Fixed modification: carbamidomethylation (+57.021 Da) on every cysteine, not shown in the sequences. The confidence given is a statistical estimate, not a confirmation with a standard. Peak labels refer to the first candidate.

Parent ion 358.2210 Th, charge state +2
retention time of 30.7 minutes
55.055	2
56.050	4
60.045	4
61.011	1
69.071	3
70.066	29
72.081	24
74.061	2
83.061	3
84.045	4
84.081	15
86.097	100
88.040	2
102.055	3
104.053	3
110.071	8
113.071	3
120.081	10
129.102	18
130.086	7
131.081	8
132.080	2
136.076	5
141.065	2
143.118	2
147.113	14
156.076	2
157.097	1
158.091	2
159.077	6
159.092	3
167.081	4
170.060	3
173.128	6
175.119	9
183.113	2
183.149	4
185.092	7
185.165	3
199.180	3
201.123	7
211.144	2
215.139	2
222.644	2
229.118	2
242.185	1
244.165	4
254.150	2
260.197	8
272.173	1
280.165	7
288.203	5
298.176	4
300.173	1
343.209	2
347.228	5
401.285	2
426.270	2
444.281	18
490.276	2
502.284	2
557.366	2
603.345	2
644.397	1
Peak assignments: 147.113 -> y1; 260.197 -> y2; 347.228 -> y3; 444.281 -> y4; 222.644 -> y4++; 557.366 -> y5; 644.397 -> y6; 159.077 -> b2; 129.102 -> y1-H2O; 130.086 -> y1-NH3; 242.185 -> y2-H2O; 426.270 -> y4-H2O; 141.065 -> b2-H2O; 254.150 -> b3-H2O; 131.081 -> a2; 244.165 -> a3; 157.097 -> internal PS-CO; 167.081 -> internal PS-H2O; 173.128 -> internal SL-CO; 183.113 -> internal SL-H2O; 183.149 -> internal LP-CO; 185.092 -> internal PS; 201.123 -> internal SL; 211.144 -> internal LP; 280.165 -> internal SLP-H2O; 298.176 -> internal SLP; 60.045 -> imm. S; 70.066 -> imm. P; 84.081 -> imm. K-NH3; 86.097 -> imm. L/I
Possible identities: {"ASLPSIK": 0.99}
PTMs: none | Chemical formula: C32H58N8O10 | Theoretical neutral mass: 714.4276 Da | Precursor error: -0.2 ppm | Measured neutral mass: 714.427 Da | Order not shown by the fragments: none

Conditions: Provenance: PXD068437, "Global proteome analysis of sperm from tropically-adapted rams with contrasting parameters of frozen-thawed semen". The biological material was derived from Ovis aries. Experimental condition: strain: hair sheep. Digestion was done with trypsin. Which instrument? Q Exactive Plus.